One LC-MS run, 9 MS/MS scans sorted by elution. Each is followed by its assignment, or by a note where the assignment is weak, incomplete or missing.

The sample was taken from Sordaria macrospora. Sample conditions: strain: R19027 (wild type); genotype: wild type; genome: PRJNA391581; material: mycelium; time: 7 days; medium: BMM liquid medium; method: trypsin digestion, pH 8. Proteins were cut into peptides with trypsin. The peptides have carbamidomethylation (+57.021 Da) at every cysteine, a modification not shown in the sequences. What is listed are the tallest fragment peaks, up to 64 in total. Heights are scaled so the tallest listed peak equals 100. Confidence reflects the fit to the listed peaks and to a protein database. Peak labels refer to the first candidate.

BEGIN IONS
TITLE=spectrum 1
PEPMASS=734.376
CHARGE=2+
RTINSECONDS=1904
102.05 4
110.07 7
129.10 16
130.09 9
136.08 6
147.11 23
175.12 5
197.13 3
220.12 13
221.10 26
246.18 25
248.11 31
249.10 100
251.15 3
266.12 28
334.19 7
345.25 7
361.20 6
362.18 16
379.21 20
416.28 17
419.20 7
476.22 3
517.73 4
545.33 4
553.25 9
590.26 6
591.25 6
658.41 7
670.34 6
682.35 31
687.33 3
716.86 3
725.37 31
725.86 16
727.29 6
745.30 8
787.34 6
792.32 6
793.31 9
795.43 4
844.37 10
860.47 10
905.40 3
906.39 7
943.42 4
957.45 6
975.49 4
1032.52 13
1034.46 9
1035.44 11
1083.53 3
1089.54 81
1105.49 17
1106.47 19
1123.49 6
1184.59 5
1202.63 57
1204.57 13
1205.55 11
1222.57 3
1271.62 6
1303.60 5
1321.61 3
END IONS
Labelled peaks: 249.10 b2-17 | 1089.54 y11 | 1202.63 y12 | 725.37 precursor-18(2+) | 248.11 b2-18 | 266.12 b2 | 246.18 y2 | 147.11 y1 | 379.21 b3 | 1106.47 b11-17 | 1105.49 b11-18 | 416.28 y4 | 129.10 y1-18 | 362.18 b3-17 | 725.86 precursor-17(2+) | 1204.57 b12-18 | 1032.52 y10 | 1035.44 b10-17 | 1205.55 b12-17 | 860.47 y8 | 553.25 b11-18(2+) | 130.09 y1-17 | 793.31 b8-17 | 1034.46 b10-18 | 110.07 imm. H | 906.39 b9-17 | 419.20 b4-17 | 658.41 y6 | 345.25 y3 | 1123.49 b11 | 792.32 b8-18 | 361.20 b3-18 | 590.26 b6-18 | 670.34 y13(2+) | 591.25 b6-17 | 1303.60 b13-18 | 975.49 y9 | 517.73 b10-18(2+) | 545.33 y5 | 102.05 imm. E | 251.15 int. HI | 476.22 b5-17 | 1222.57 b12 | 905.40 b9-18
Sequences that fit:
* QHIGGN[Deamidated]SDLEAVVK	high, 99%
Chemical formula: C62H102N18O23; From protein: Glutaredoxin domain-containing protein (SMACR_03922, A0A8S9A1F4); Organism: Sordaria macrospora; Measured neutral mass: 1466.737 Da; Order not fixed by the main ion series: S7-D8

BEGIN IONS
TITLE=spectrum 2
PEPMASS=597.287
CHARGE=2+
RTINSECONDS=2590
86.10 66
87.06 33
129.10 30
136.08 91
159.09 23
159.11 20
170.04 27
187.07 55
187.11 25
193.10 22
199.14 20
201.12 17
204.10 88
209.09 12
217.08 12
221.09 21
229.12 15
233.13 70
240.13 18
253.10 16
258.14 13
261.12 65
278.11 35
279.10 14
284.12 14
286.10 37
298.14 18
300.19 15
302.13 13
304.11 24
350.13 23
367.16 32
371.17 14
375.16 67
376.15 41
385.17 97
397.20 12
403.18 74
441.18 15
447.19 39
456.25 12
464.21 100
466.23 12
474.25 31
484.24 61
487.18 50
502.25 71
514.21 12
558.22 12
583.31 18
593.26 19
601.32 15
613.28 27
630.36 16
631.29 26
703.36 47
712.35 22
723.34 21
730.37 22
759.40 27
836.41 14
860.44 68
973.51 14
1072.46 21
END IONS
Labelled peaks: 464.21 y4 | 385.17 b4-18 | 136.08 imm. Y | 204.10 y2 | 403.18 b4 | 502.25 b5 | 233.13 int. PY-28 | 375.16 int. PYN | 261.12 int. PY | 484.24 b5-18 | 187.07 y2-17 | 447.19 y4-17 | 278.11 int. YN | 87.06 imm. N | 367.16 y3 | 474.25 a5 | 187.11 b2 | 350.13 y3-17 | 730.37 b7 | 712.35 b7-18 | 159.11 a2 | 199.14 int. VV | 593.26 y5 | 583.31 b6-18 | 201.12 int. TV | 229.12 int. VE | 601.32 b6 | 300.19 int. TVV | 284.12 b3-18 | 302.13 b3 | 217.08 int. DT
Sequences that fit:
* VSDTVVEPYNA	high, 99%
Chemical formula: C52H80N12O20; Measured neutral mass: 1192.559 Da; Order not fixed by the main ion series: V1-S2, N10-A11

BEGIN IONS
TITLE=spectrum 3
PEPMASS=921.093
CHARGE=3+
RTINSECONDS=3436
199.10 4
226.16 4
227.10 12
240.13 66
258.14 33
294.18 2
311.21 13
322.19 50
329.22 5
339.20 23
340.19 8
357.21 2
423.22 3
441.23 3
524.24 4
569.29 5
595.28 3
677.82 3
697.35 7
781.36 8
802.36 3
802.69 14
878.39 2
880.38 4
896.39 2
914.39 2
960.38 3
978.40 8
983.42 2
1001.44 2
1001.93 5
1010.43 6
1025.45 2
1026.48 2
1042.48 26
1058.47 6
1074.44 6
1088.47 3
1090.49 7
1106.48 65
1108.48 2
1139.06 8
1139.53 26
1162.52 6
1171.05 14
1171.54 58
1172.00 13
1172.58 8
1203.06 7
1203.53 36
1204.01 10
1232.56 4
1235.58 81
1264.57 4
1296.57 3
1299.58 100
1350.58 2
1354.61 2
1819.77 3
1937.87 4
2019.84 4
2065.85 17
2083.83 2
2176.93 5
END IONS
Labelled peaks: 1299.58 y11 | 240.13 b3-18 | 322.19 y2 | 258.14 b3 | 339.20 b4-18 | 340.19 int. PEL | 697.35 int. PELTQQ | 1074.44 y9 | 569.29 int. PELTQ | 329.22 a4 | 524.24 y4 | 441.23 int. PELT | 960.38 y8 | 595.28 y5 | 357.21 b4
Sequences that fit:
* AVSVPELTQQM[Oxidation]FDPKNMM[Dioxidation]AASDFR	very low, 25%
* AVSVPELTQQM[Oxidation]FDPKNM[Dioxidation]MAASDFR	very low, 15%
Too few site-determining ions to place the modification firmly.
Measured neutral mass: 2760.257 Da

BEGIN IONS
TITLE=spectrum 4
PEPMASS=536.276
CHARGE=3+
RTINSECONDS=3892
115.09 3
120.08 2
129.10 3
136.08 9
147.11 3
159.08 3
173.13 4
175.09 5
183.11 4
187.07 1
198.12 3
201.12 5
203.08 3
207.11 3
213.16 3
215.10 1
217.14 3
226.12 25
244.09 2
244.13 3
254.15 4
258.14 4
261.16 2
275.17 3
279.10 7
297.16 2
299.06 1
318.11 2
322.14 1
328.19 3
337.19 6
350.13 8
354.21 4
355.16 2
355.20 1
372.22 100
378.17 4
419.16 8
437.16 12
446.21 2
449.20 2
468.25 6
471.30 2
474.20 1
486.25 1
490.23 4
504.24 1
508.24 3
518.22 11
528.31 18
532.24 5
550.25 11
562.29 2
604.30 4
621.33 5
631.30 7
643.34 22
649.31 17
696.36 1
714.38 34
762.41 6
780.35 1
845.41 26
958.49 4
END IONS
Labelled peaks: 372.22 y3 | 714.38 y7 | 845.41 y8 | 226.12 int. PQ | 643.34 y6 | 528.31 y5 | 649.31 b6 | 437.16 int. SAYD | 550.25 b5 | 136.08 imm. Y | 350.13 int. AYD | 279.10 int. YD | 631.30 b6-18 | 762.41 b7 | 201.12 b2 | 532.24 b5-18 | 621.33 a6 | 175.09 int. MA-28 | 378.17 int. YDV | 958.49 y9 | 183.11 b2-18 | 173.13 a2 | 258.14 y2-17 | 254.15 b3-18 | 354.21 y3-18 | 203.08 int. MA | 328.19 int. DVI | 275.17 y2 | 198.12 int. PQ-28 | 213.16 int. VI | 147.11 y1 | 159.08 int. SA | 129.10 y1-18 | 471.30 y4 | 318.11 int. MAN[Deamidated] | 244.09 int. AN[Deamidated]G | 449.20 int. AYDV | 215.10 int. DV | 322.14 int. SAY | 187.07 int. AN[Deamidated] | 355.20 y3-17
Sequences that fit:
* ISAYDVIMAN[Deamidated]GVPQK	high, 99%
Chemical formula: C71H115N17O23S; From protein: Phosphoribosylaminoimidazole-succinocarboxamide synthase (SMACR_02892, A0A8S8ZIL8); Organism: Sordaria macrospora; Measured neutral mass: 1605.806 Da; Order not fixed by the main ion series: I1-S2, A3-D5

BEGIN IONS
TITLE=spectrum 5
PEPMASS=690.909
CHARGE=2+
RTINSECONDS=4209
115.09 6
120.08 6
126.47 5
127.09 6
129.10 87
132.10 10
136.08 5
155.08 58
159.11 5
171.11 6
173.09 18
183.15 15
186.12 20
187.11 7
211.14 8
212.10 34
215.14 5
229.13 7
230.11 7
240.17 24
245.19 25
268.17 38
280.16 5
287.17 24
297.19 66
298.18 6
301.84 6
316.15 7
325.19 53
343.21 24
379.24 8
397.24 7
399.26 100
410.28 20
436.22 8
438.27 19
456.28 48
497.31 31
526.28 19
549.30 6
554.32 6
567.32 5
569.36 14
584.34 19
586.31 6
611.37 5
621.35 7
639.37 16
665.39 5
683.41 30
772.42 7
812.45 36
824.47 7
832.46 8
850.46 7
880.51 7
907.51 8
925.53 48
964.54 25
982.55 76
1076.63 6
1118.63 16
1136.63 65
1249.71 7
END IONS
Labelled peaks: 399.26 y4 | 982.55 b10 | 1136.63 b12 | 155.08 int. GP | 325.19 int. LGPG | 925.53 b9 | 456.28 y5 | 268.17 int. LGP | 812.45 b8 | 212.10 int. GPG | 497.31 b5 | 683.41 b7 | 245.19 y2 | 964.54 b10-18 | 287.17 b3 | 186.12 int. GK | 526.28 int. PLSVE | 584.34 b6 | 1118.63 b12-18 | 639.37 int. PLSVEL | 183.15 int. PL-28 | 569.36 y6 | 132.10 y1 | 211.14 int. PL | 397.24 int. PLSV | 187.11 int. SV | 1249.71 b13 | 298.18 int. PLS | 1076.63 y11-18 | 171.11 int. LG | 127.09 int. GP-28 | 280.16 int. PLS-18 | 665.39 b7-18 | 567.32 b6-17 | 159.11 int. SV-28
Sequences that fit:
* TGKPLSVELGPGLL	high, 99%
Chemical formula: C63H109N15O19; From protein: V-type proton ATPase catalytic subunit A (SMACR_07533, A0A8S8ZUJ3); Organism: Sordaria macrospora; Measured neutral mass: 1379.803 Da; Order not fixed by the main ion series: T1-K3, P4-L5, P11-G12

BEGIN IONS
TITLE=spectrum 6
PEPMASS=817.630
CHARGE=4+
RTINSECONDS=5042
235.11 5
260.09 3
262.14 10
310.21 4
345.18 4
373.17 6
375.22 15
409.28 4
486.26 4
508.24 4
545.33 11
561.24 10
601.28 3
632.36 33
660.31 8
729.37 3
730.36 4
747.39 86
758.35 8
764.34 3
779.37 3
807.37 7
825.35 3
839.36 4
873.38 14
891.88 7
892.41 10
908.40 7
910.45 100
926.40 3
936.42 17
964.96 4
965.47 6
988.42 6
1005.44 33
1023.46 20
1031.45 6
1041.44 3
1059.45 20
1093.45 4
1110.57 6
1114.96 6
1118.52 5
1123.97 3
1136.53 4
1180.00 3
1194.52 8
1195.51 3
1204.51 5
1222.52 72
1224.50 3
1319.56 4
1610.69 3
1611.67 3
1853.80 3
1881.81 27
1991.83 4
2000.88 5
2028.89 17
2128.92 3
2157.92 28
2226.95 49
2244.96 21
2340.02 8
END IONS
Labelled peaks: 910.45 y8 | 747.39 y7 | 1222.52 b10 | 2226.95 b20-18 | 632.36 y6 | 2157.92 b19 | 1881.81 b17 | 2244.96 b20 | 1059.45 b9 | 2028.89 b18 | 375.22 y3 | 873.38 b8 | 545.33 y5 | 561.24 int. PPGHGD | 262.14 y2 | 2340.02 b21-18 | 758.35 b7 | 1194.52 a10 | 891.88 b16(2+) | 908.40 b24(3+) | 1031.45 a9 | 1110.57 y10 | 373.17 int. N[Deamidated]SGI | 1204.51 b10-18 | 235.11 b2 | 2000.88 a18 | 730.36 y7-17 | 1319.56 b11 | 825.35 b15-18(2+) | 1041.44 b9-18 | 260.09 int. N[Deamidated]SG | 729.37 y7-18
Sequences that fit:
* SFDSALHDWYPPGHGDVFESLYN[Deamidated]SGILDK	high, 99%
Chemical formula: C150H207N35O48; From protein: UTP--glucose-1-phosphate uridylyltransferase (SMACR_04810, A0A8S8ZWD4); Organism: Sordaria macrospora; Measured neutral mass: 3266.491 Da; Order not fixed by the main ion series: S1-F2, D3-H7, P12-D16, G25-I26, D28-K29

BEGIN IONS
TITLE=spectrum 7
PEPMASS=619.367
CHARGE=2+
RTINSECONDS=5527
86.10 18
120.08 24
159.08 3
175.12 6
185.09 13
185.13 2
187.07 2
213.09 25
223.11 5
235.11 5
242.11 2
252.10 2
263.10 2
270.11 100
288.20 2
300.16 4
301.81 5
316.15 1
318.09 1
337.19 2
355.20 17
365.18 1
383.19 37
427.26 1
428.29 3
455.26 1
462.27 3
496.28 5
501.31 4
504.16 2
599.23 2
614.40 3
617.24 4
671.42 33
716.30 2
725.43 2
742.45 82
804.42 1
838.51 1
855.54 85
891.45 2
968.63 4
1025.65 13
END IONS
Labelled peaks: 270.11 b3 | 855.54 y8 | 742.45 y7 | 383.19 b4 | 671.42 y6 | 213.09 b2 | 86.10 imm. L/I | 355.20 a4 | 1025.65 y10 | 185.09 a2 | 175.12 y1 | 496.28 b5 | 968.63 y9 | 501.31 y4 | 614.40 y5 | 242.11 a3 | 288.20 y2 | 725.43 y7-17 | 185.13 int. IA | 252.10 b3-18 | 365.18 b4-18 | 838.51 y8-17
Sequences that fit:
* [Delta:H(2)C(2)]-DAGLIAGLNVLR	fairly high, 85%
From protein: Heat shock protein 70 (SMACR_08900, A0A8S8ZGZ7); Organism: Sordaria macrospora; Measured neutral mass: 1236.719 Da; Order not fixed by the main ion series: D1-A2, N9-V10

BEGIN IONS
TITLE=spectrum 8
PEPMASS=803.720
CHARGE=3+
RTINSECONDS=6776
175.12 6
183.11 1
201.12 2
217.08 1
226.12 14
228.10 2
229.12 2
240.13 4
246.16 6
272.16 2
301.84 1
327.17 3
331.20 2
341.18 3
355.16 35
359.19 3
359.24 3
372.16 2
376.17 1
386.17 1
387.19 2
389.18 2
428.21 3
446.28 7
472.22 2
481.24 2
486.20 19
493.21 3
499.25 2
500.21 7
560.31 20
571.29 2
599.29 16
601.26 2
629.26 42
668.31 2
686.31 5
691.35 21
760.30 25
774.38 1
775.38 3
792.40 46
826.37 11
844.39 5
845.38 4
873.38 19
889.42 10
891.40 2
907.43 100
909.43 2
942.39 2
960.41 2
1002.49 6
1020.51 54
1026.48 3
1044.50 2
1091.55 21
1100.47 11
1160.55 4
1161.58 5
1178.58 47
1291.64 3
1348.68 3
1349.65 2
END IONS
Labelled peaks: 907.43 y8 | 1020.51 y9 | 1178.58 y11 | 792.40 y7 | 629.26 b5 | 355.16 int. PQE | 760.30 b6 | 1091.55 y10 | 691.35 y6 | 560.31 y5 | 873.38 b7 | 486.20 int. PQEM | 599.29 int. PQEMI | 226.12 int. PQ | 1100.47 b10-18 | 889.42 y8-18 | 500.21 b4 | 446.28 y4 | 175.12 y1 | 246.16 y2 | 845.38 a7 | 359.19 int. ISTG | 359.24 y3 | 775.38 y7-17 | 960.41 b8 | 372.16 b3 | 272.16 int. TGI | 472.22 a4 | 229.12 int. ID | 601.26 a5 | 387.19 int. SAID | 201.12 int. IS | 389.18 int. YPQ | 183.11 int. IS-18 | 217.08 int. DT
Sequences that fit:
* [Glu->pyro-Glu]-EYPQEMISTGISAIDTMNSIAR	medium, 70%
Measured neutral mass: 2408.138 Da

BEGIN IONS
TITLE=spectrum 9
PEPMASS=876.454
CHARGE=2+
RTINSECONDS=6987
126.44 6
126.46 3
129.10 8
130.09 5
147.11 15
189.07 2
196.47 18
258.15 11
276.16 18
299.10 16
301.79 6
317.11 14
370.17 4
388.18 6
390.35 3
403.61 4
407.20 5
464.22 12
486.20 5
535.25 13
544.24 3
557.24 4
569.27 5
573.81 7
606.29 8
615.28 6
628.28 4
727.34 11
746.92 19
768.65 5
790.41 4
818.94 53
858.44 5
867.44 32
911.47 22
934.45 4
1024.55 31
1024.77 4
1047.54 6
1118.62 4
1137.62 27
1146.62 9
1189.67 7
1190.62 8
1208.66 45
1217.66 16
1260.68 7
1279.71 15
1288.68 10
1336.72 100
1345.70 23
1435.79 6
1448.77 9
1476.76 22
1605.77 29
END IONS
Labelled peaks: nothing assigned
Sequences that fit: unknown
Measured neutral mass: 1750.893 Da